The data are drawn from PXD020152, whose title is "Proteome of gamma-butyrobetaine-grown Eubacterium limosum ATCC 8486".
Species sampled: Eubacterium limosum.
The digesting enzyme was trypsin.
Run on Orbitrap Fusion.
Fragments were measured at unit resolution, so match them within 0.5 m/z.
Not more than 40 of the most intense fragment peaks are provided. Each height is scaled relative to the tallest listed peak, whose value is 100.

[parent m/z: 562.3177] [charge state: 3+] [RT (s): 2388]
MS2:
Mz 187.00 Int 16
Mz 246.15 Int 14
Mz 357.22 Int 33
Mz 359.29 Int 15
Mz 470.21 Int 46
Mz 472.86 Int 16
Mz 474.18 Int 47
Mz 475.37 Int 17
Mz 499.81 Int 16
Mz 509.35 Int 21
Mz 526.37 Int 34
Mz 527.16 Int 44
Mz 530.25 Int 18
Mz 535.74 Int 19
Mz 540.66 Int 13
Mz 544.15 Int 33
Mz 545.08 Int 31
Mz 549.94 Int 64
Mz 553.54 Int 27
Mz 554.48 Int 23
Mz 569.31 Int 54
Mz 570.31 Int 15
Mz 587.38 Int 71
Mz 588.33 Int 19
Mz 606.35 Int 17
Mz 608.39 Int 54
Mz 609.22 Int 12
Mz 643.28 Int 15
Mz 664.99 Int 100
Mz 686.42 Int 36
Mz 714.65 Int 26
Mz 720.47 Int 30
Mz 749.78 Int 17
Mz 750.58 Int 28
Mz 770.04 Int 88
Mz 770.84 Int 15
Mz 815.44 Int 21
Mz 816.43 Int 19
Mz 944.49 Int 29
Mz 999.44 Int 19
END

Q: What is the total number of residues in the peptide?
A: It contains 16 residues.

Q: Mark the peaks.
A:
| m/z | ion |
|---|---|
| 246.15 | y2 +VK |
| 359.29 | y3 +I |
| 474.18 | y4 +D |
| 587.38 | y5 +I |
| 686.42 | y6 +V |
| 815.44 | y7 +E |
| 944.49 | y8 +E |
| 472.86 | y8 2+ |
| 608.39 | y11 2+ +VTA |
| 664.99 | y12 2+ +I |
| 714.65 | y13 2+ +V |
| 749.78 | y14 2+ +A |
| 187.00 | b2 +GE |
| 357.22 | b4 +AV |
| 470.21 | b5 +I |
| 569.31 | b6 +V |
| 999.44 | b10 |
| 549.94 | b11 2+ +V |
| 606.35 | b12 2+ +I |
| 720.47 | b14 2+ +DI |
| 770.04 | b15 2+ +V |
| 540.66 | b11-H2O 2+ |
| 475.37 | y4 isotope |
| 588.33 | y5 isotope |

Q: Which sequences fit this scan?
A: GEAVIVTAEEVIDIVK
ID confidence: 0.99

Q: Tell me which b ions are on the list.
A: b2, b4, b5, b6, b10, b11, b12, b14 and b15.

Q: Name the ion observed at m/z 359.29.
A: That peak, m/z 359.29, is y3: the last 3 residues (IVK), charge 1+.